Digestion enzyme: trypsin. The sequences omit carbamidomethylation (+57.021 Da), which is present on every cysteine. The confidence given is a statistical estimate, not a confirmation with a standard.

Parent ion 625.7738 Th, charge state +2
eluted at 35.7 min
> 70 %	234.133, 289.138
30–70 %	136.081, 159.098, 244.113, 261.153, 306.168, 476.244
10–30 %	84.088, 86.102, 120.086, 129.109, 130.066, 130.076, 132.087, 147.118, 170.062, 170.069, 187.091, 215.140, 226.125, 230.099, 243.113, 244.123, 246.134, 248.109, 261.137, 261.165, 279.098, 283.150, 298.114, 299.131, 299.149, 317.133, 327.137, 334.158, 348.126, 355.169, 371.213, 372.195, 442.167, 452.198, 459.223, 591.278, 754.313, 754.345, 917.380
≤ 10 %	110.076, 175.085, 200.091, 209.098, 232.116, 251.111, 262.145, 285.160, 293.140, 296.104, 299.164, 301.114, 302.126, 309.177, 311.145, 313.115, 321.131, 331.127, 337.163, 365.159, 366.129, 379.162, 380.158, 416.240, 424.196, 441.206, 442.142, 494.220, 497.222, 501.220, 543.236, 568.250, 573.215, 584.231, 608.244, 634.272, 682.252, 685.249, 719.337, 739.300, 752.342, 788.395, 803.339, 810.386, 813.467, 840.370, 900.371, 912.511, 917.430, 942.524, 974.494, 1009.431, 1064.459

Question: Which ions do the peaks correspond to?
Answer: y1 +K = 147.12, y2 +N = 261.15, y4 +SQ = 476.24, y5 +D = 591.28, y6 +Y = 754.35, y7 +Y = 917.38, y8 +F = 1064.46, b2 +WF = 334.16, b3 +Y = 497.22, y2-NH3 = 244.12, y3-NH3 = 372.20, y4-NH3 = 459.22, y7-NH3 = 900.37, a1 = 159.10, a2 = 306.17, internal DSQ-H2O = 313.12, internal DSQ = 331.13, internal YDS-H2O = 348.13, internal YDS = 366.13, internal YYD = 442.17

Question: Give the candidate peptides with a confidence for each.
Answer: WFYYDSQNK
Match confidence: very strong

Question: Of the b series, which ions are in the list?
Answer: b2 and b3.